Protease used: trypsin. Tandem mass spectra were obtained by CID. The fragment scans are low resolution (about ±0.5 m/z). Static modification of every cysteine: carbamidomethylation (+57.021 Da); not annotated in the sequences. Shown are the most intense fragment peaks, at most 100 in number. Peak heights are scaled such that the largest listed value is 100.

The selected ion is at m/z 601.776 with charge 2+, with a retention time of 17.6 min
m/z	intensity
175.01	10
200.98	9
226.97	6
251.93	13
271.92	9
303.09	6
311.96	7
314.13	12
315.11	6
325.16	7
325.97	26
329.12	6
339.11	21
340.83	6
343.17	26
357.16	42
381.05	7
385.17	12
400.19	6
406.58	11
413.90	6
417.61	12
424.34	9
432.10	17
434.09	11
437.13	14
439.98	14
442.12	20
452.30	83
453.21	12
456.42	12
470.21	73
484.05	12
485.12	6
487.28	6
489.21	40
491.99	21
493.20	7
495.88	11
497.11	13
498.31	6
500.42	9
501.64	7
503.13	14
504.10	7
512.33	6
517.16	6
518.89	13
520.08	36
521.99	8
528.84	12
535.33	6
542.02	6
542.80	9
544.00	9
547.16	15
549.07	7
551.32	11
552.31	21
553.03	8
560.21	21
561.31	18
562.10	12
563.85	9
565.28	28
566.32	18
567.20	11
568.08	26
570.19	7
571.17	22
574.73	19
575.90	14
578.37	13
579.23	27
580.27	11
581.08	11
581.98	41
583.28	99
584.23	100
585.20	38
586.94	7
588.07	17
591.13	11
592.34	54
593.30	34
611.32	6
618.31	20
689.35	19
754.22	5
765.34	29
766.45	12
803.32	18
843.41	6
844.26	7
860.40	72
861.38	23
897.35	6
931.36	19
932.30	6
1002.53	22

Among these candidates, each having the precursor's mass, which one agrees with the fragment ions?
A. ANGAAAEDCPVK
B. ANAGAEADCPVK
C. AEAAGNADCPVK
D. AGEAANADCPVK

(C)
Matched fragment ions of the b and y series: 9 for A, 9 for B, 14 for C and 10 for D.

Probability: 99%
Ion assignments: b2 = 200.98; b4 or y3 = 343.17; b5 = 400.19; b6-NH3 = 497.11; y4 = 503.13; prec-H2O++ = 592.34; y5 = 618.31; y6 = 689.35; y7 = 803.32; y8 = 860.40; y8 isotope = 861.38; y9 = 931.36; y9 isotope = 932.30; y10 = 1002.53